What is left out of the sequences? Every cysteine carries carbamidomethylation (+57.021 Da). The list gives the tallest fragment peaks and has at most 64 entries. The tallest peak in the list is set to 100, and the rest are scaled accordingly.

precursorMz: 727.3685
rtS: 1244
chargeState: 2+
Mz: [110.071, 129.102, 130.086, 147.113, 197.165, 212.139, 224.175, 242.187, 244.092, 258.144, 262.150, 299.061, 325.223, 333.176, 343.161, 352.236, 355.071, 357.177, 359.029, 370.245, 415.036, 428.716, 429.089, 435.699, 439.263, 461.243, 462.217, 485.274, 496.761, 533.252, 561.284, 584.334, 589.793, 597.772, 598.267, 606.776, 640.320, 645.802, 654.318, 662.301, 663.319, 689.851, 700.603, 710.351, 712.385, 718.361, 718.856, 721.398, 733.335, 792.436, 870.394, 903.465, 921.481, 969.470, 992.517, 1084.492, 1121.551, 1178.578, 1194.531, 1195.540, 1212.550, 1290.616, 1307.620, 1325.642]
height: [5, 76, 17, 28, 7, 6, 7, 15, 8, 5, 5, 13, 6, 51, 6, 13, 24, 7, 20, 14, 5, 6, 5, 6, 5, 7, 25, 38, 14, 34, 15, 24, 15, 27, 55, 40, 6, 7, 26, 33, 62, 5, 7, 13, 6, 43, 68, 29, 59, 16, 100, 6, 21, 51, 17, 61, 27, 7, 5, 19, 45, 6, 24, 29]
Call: KLQDVHAEAEGEK
Confidence: confident, 99%
Modified residues: none | Theoretical neutral mass: 1452.7209 Da | Intensity explained: 89% | Cleavages seen: 12 of 12 | From protein: Interferon-induced protein with tetratricopeptide repeats 5 (IFIT5, Q13325) | Residues: 224-236 | Species: Homo sapiens | Observed mass: 1452.722 Da
Fragment matches:
y1: 147.113
y3: 333.176
y4: 462.217
y5: 533.252
y6: 662.301
y7: 733.335
y8: 870.394
y8^2: 435.699
y9: 969.470
y10: 1084.492
y11: 1212.550
y11^2: 606.776
y12: 1325.642
y12^2: 663.319
b2: 242.187
b3: 370.245
b4: 485.274
b5: 584.334
b6: 721.398
b7: 792.436
b8: 921.481
b8^2: 461.243
b9: 992.517
b9^2: 496.761
b10: 1121.551
b10^2: 561.284
b11: 1178.578
b11^2: 589.793
b12: 1307.620
b12^2: 654.318
y1-H2O: 129.102
y1-NH3: 130.086
y2-H2O: 258.144
y11-H2O: 1194.531
y11-H2O^2: 597.772
y11-NH3^2: 598.267
b2-H2O: 224.175
b3-H2O: 352.236
b8-H2O: 903.465
b12-NH3^2: 645.802
precursor-H2O^2: 718.361
precursor-NH3^2: 718.856
int QD: 244.092
int QDV: 343.161
int LQD: 357.177
Imm-H: 110.071

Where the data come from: The sample under study is from Homo sapiens. How were the ions fragmented? By HCD.